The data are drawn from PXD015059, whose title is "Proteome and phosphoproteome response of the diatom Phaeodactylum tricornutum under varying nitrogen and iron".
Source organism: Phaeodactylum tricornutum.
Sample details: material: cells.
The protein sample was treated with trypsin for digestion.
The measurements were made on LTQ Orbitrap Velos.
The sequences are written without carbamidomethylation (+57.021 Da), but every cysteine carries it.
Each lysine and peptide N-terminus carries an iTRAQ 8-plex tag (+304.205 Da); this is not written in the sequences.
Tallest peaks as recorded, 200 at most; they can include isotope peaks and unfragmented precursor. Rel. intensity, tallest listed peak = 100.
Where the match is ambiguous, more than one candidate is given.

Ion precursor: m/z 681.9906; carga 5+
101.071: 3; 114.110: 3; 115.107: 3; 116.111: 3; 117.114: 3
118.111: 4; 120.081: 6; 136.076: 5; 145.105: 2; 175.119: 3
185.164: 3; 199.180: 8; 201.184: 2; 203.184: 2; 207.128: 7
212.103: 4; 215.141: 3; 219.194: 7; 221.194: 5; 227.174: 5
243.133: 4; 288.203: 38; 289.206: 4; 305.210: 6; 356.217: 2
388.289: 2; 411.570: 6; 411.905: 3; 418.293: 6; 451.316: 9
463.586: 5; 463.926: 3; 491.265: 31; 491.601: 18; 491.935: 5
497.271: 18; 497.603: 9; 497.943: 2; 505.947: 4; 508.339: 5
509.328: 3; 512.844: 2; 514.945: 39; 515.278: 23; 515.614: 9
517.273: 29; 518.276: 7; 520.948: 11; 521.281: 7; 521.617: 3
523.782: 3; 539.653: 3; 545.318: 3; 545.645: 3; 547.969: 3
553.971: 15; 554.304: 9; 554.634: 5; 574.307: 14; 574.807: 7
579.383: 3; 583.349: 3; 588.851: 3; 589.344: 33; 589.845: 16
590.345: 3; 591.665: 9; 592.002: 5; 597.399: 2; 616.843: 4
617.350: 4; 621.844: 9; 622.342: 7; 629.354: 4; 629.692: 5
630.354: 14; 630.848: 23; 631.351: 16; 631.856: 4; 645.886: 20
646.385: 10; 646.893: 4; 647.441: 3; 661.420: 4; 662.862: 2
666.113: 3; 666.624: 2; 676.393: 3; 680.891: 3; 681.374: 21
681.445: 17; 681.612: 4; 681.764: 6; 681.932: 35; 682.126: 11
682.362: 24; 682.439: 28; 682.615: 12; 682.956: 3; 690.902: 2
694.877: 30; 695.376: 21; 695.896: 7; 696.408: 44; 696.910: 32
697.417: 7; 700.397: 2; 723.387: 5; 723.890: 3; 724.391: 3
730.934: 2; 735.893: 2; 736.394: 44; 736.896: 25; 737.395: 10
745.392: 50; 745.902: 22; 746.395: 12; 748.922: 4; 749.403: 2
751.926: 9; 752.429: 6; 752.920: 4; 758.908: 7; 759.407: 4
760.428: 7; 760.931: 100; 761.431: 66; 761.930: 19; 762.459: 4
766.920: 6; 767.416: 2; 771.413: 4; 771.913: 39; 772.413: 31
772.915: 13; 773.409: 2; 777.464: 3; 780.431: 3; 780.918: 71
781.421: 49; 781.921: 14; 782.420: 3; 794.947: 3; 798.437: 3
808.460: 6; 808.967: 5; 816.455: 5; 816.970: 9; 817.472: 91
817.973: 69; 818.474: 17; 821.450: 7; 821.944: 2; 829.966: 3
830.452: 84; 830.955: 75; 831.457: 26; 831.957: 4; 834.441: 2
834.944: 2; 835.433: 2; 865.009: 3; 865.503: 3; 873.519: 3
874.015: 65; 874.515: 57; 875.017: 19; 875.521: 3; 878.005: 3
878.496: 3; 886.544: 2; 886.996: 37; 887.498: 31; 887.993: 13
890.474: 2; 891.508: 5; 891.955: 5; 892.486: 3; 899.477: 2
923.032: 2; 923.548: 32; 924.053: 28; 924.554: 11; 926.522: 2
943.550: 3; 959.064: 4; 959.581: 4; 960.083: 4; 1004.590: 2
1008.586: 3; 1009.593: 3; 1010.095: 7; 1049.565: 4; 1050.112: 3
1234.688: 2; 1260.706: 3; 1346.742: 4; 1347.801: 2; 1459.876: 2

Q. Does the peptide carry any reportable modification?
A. Reportable modification: yes; oxidation on M7.

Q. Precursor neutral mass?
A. 3404.917 Da [(m/z − 1.00728) × 5].

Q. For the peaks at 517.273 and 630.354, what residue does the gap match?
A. Delta = 113.081; match: leucine or isoleucine (L/I) (residue mass 113.084).

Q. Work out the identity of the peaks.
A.
- 175.119: y(1) +R
- 288.203: y(2) +I
- 517.273: y(5) +GGD
- 630.354: y(6) +L
- 589.344: y(8)^2+ +KD
- 645.886: y(9)^2+ +L
- 696.408: y(10)^2+ +T
- 760.931: y(11)^2+ +E
- 817.472: y(12)^2+ +I
- 545.318: y(12)^3+
- 874.015: y(13)^2+ +L
- 923.548: y(14)^2+ +V
- 959.064: y(15)^2+ +A
- 1009.593: y(16)^2+ +T
- 418.293: b(1) +I
- 762.459: b(5)
- 523.782: b(7)^2+ +HM[Oxidation]
- 574.307: b(8)^2+ +T
- 630.848: b(9)^2+ +I
- 694.877: b(10)^2+ +Q
- 780.918: b(12)^2+ +TA
- 830.452: b(13)^2+ +V
- 886.996: b(14)^2+ +L
- 751.926: y(11)-H2O^2+
- 808.460: y(12)-H2O^2+
- 865.009: y(13)-H2O^2+
- 621.844: b(9)-H2O^2+
- 736.394: b(11)-H2O^2+
- 771.913: b(12)-H2O^2+
- 821.450: b(13)-H2O^2+
- 1049.565: b(17)-H2O^2+
- 199.180: LI-CO internal
- 227.174: LI internal
- 243.133: IE internal
- 356.217: LIE internal
- 647.441: TLK internal
- 661.420: LKD internal
- 101.071: Q immonium
- 305.210: tag ion
- 114.110: reporter
- 115.107: reporter
- 116.111: reporter
- 117.114: reporter
- 118.111: reporter
- 289.206: y(2) M+1
- 518.276: y(5) M+1
- 574.807: b(8)^2+ M+1
- 589.845: y(8)^2+ M+1
- 590.345: y(8)^2+ M+2
- 622.342: b(9)-H2O^2+ M+1
- 631.351: b(9)^2+ M+1
- 631.856: b(9)^2+ M+2
- 646.385: y(9)^2+ M+1
- 695.376: b(10)^2+ M+1
- 696.910: y(10)^2+ M+1
- 697.417: y(10)^2+ M+2
- 736.896: b(11)-H2O^2+ M+1
- 737.395: b(11)-H2O^2+ M+2
- 752.429: y(11)-H2O^2+ M+1
- 761.431: y(11)^2+ M+1
- 761.930: y(11)^2+ M+2
- 772.413: b(12)-H2O^2+ M+1
- 772.915: b(12)-H2O^2+ M+2
- 781.421: b(12)^2+ M+1
- 781.921: b(12)^2+ M+2
- 782.420: b(12)^2+ M+3
- 808.967: y(12)-H2O^2+ M+1
- 817.973: y(12)^2+ M+1
- 818.474: y(12)^2+ M+2
- 830.955: b(13)^2+ M+1
- 831.457: b(13)^2+ M+2
- 831.957: b(13)^2+ M+3
- 865.503: y(13)-H2O^2+ M+1
- 874.515: y(13)^2+ M+1
- 875.017: y(13)^2+ M+2
- 875.521: y(13)^2+ M+3
- 887.498: b(14)^2+ M+1
- 887.993: b(14)^2+ M+2
- 924.053: y(14)^2+ M+1
- 924.554: y(14)^2+ M+2
- 1010.095: y(16)^2+ M+1

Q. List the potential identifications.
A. ISGSLHM[Oxidation]TIQTAVLIETLKDLGGDIR (secure)

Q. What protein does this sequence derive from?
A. Adenosylhomocysteinase (PHATRDRAFT_18319, B7FT14), residues 49 to 74.

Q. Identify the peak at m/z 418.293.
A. m/z 418.293 corresponds to b(1), i.e. the first residue (I), charge 1+.